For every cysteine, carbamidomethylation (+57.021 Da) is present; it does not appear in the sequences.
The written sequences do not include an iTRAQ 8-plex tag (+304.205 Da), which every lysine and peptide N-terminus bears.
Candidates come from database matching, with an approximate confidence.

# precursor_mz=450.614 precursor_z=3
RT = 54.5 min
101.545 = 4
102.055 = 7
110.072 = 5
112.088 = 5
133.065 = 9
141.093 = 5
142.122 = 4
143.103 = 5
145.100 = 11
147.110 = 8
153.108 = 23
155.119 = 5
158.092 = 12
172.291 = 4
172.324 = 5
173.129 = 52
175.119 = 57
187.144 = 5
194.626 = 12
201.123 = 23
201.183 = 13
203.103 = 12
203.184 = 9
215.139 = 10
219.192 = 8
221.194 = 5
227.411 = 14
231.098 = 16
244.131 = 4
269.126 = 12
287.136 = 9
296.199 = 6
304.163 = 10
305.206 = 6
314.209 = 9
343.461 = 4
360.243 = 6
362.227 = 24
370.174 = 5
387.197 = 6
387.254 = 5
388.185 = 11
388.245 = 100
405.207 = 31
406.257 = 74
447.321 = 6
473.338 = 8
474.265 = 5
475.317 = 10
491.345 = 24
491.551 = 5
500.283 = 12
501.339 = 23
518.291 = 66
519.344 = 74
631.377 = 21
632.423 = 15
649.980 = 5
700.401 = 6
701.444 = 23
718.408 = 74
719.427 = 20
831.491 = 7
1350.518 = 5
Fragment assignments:
- y1 +R, 175.119
- y2 +E, 304.163
- y3 +T, 405.207
- y4 +L, 518.291
- y5 +I, 631.377
- y6 +S, 718.408
- y7 +I, 831.491
- b1 +T, 406.257
- b2 +L, 519.344
- b3 +I, 632.423
- y1-NH3, 158.092
- y2-NH3, 287.136
- y3-H2O, 387.197
- y3-NH3, 388.185
- y4-H2O, 500.283
- y6-H2O, 700.401
- b2-H2O, 501.339
- b4-H2O, 701.444
- a2, 491.345
- int(IS-CO), 173.129
- int(LT-CO), 187.144
- int(IS), 201.123
- int(TE-CO), 203.103
- int(LT), 215.139
- int(TE), 231.098
- int(LIS), 314.209
- immonium E, 102.055
Likeliest peptide: TLISILTER
How sure: firm
Chemical formula: C53[13C]7H108N15[15N]O18
Share of listed intensity explained: 64%
Bonds covered: 8 of 8
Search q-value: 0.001
Protein: Annexin (ANXA3, A0A8C2NM08)

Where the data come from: The specimen is from Capra hircus. Recorded for this sample: strain: Anhui white goat; material: ovary; itraq mix: prepubertal and pubertal ovaries. The protease here was trypsin. The data come from Q Exactive HF.